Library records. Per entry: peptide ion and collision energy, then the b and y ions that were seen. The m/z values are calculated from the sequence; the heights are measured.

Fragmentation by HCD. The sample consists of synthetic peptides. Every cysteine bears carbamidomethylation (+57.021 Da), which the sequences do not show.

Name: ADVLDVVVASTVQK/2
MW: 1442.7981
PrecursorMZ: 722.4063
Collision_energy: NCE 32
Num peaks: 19
147.113 7 y1
187.071 16 b2
275.171 24 y2
286.140 96 b3
374.240 18 y3
475.287 23 y4
514.251 38 b5
562.320 42 y5
613.319 29 b6
633.357 64 y6
712.388 15 b7
732.425 90 y7
811.456 3 b8
831.493 100 y8
882.493 3 b9
930.562 42 y9
1045.589 83 y10
1158.673 30 y11
1257.741 2 y12

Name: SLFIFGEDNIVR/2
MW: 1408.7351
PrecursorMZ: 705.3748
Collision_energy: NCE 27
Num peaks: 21
175.119 4 y1
201.123 25 b2
274.187 4 y2
348.192 67 b3
387.271 1 y3
461.276 14 b4
475.241 8 y8++
501.314 6 y4
531.783 3 y9++
605.317 5 y10++
608.344 3 b5
616.341 7 y5
665.366 1 b6
745.384 8 y6
794.408 1 b7
802.405 64 y7
909.435 1 b8
949.474 100 y8
1062.558 27 y9
1136.562 1 b10
1209.626 11 y10

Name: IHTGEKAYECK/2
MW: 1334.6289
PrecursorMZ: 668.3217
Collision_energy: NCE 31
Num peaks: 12
147.113 6 y1
251.150 93 b2
307.143 30 y2
352.198 14 b3
543.250 12 y9++
595.269 5 b10++
599.249 13 y4
611.780 68 y10++
798.381 5 y6
984.445 27 y8
1029.500 20 b9
1085.493 100 y9

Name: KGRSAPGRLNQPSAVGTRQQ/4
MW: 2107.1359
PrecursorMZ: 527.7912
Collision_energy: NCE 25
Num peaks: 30
147.076 7 y1
250.651 1 b5++
266.646 1 y4++
275.135 1 y2
295.156 9 y5++
344.690 23 y6++
380.209 4 y7++
389.223 14 b11+++
421.574 4 b12+++
431.236 4 y3
450.585 50 b13+++
472.251 12 y9++
474.264 35 b14+++
507.287 20 b15+++
526.294 10 b16+++
532.284 13 y4
559.976 1 b17+++
583.331 41 b11++
589.305 92 y5
612.010 3 b18+++
654.696 5 b19+++
660.688 2 y19+++
675.373 14 b13++
688.374 27 y6
710.892 100 b14++
759.411 22 y7
760.426 15 b15++
788.937 2 b16++
846.443 3 y8
943.496 1 y9

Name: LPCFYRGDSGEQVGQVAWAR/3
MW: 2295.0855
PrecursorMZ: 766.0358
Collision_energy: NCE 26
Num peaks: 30
175.119 6 y1
211.144 12 b2
246.156 9 y2
371.175 6 b3
432.235 14 y3
443.748 4 y8++
503.272 29 y4
507.778 4 y9++
518.243 2 b4
602.341 23 y5
641.780 11 b11++
644.326 2 y12++
705.809 40 b12++
730.399 16 y6
755.343 19 b13++
783.854 4 b14++
787.421 100 y7
808.400 2 y15++
847.883 8 b15++
886.489 30 y8
889.932 6 y16++
897.417 7 b16++
963.466 12 y17++
1009.456 2 b8
1014.548 8 y9
1043.482 22 y18++
1092.008 6 y19++
1282.552 7 b11
1287.644 7 y12
1410.611 5 b12

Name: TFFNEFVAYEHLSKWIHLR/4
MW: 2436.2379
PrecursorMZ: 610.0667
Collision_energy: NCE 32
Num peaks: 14
175.119 16 y1
249.123 29 b2
288.203 9 y2
425.262 17 y3
595.351 19 y9++
659.873 11 y10++
724.425 16 y5
741.404 45 y11++
776.923 100 y12++
826.457 54 y13++
899.991 52 y14++
939.552 23 y7
964.513 27 y15++
1021.534 11 y16++

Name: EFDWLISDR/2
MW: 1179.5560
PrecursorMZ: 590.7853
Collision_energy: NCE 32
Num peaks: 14
175.119 23 y1
277.118 5 b2
290.146 5 y2
377.178 66 y3
392.145 11 b3
395.216 1 y6++
490.262 100 y4
578.225 3 b4
603.346 90 y5
691.309 2 b5
789.425 36 y6
804.393 1 b6
904.452 52 y7
1051.521 2 y8

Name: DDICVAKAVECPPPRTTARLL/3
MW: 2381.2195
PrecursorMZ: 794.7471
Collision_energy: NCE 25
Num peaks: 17
231.061 5 b2
245.186 2 y2
344.145 12 b3
504.176 17 b4
561.343 11 y10++
603.244 9 b5
631.281 3 b11++
641.358 18 y11++
674.281 7 b6
705.880 12 y12++
755.414 27 y13++
790.932 78 y14++
854.980 51 y15++
873.413 6 b8
890.499 100 y16++
940.033 30 y17++
1020.048 19 y18++

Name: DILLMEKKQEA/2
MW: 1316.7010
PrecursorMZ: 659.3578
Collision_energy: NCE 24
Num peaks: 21
219.098 6 y2
229.118 62 b2
342.202 92 b3
347.156 9 y3
432.218 6 y7++
455.286 37 b4
475.251 18 y4
488.760 38 y8++
545.302 100 y9++
550.313 14 b9++
586.327 10 b5
601.844 23 y10++
603.346 22 y5
614.834 56 b10++
715.370 11 b6
732.389 31 y6
863.429 72 y7
971.559 15 b8
976.513 46 y8
1089.597 17 y9
1099.618 11 b9

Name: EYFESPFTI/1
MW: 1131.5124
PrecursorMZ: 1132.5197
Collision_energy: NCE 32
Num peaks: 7
233.150 63 y2
293.113 76 b2
380.218 22 y3
440.182 31 b3
477.271 100 y4
564.303 20 y5
569.224 12 b4